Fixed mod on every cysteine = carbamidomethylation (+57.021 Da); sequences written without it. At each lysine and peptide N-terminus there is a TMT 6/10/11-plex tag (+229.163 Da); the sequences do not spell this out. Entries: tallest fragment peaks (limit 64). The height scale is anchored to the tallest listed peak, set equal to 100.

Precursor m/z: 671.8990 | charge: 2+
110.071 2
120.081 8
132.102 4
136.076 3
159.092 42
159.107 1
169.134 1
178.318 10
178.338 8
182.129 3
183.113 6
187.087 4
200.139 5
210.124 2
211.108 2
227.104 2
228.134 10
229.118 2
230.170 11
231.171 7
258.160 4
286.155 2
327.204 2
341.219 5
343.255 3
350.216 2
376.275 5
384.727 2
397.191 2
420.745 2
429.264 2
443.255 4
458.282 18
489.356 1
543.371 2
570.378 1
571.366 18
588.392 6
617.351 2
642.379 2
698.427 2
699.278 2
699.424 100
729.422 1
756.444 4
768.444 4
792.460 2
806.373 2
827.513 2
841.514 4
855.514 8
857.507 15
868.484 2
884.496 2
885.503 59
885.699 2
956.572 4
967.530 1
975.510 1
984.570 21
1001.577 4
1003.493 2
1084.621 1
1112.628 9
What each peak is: y1 132.102, immonium W 159.092, int(VQ-28) 200.139, int(VQ) 228.134, int(DL) 229.118, tag ion 230.170, y2 231.171, int(WV-28) 258.160, int(WV) 286.155, int(VQV) 327.204, y3-18 341.219, b1 343.255, b2 458.282, a3 543.371, b3 571.366, b4 699.424, a5 857.507, b5-17 868.484, b5 885.503, a6 956.572, b6 984.570, b7 1112.628
Top candidate: LDLQWVQVL
Confidence: confident, 99%
Chemical formula: C61[13C]4H104N13[15N]O16 | Calculated mass: 1341.7859 Da | Error: -1.8 ppm | Backbone bonds with an ion: 8 of 8 | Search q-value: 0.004 | Precursor neutral mass: 1341.783 Da | Residues the ladder does not order: none

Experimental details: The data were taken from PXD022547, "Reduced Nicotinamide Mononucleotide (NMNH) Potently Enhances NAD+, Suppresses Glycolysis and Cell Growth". The analysed material came from Homo sapiens. Sample details: material: cultured cells. Proteins were cut into peptides with trypsin. Spectra from Orbitrap Fusion Lumos, fragmentation method HCD.